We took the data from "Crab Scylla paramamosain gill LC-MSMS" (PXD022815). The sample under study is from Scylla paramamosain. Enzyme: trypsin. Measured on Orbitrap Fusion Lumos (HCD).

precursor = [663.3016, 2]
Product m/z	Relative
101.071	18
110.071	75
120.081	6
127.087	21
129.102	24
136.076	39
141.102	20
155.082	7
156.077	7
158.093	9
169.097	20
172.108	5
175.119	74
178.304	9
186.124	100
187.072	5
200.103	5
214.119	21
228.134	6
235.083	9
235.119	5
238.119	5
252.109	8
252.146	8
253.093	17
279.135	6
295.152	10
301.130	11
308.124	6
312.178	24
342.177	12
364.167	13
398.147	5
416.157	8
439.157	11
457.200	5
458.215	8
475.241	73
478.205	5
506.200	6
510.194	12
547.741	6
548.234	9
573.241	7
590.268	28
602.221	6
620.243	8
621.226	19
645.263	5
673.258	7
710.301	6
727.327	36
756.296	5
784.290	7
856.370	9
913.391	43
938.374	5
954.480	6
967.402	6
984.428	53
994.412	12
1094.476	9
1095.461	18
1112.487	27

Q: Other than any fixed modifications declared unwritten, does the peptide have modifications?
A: No, none to report.

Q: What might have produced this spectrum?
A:
1. NVQAGEHDYHR (very high)

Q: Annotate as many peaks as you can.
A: imm. Q = 101.071; imm. H = 110.071; imm. Y = 136.076; y1-NH3 = 158.093; internal-QA-CO = 172.108; y1 = 175.119; a2 = 186.124; internal-GE = 187.072; internal-QA = 200.103; b2 = 214.119; internal-VQ = 228.134; internal-HD = 253.093; y2-NH3 = 295.152; internal-YH = 301.130; y2 = 312.178; b3 = 342.177; y5²⁺ = 364.167; internal-HDY = 416.157; internal-GEHD = 439.157; y7²⁺ = 457.200; y3-NH3 = 458.215; y3 = 475.241; y9-H2O²⁺ = 547.741; y9-NH3²⁺ = 548.234; y4-NH3 = 573.241; y4 = 590.268; y5-NH3 = 710.301; y5 = 727.327; y6 = 856.370; y7 = 913.391; y8-NH3 = 967.402; y8 = 984.428; y9-H2O = 1094.476; y9-NH3 = 1095.461; y9 = 1112.487

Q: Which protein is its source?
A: Tyrosinase copper-binding domain-containing protein (O3P69_004988, A0AAW0UDF1), residues 521 to 531 (shared; other genes: 1).

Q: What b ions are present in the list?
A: b2 and b3.

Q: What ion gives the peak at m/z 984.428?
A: What appears at m/z 984.428 is y8, namely the last 8 residues (AGEHDYHR), charge 1+.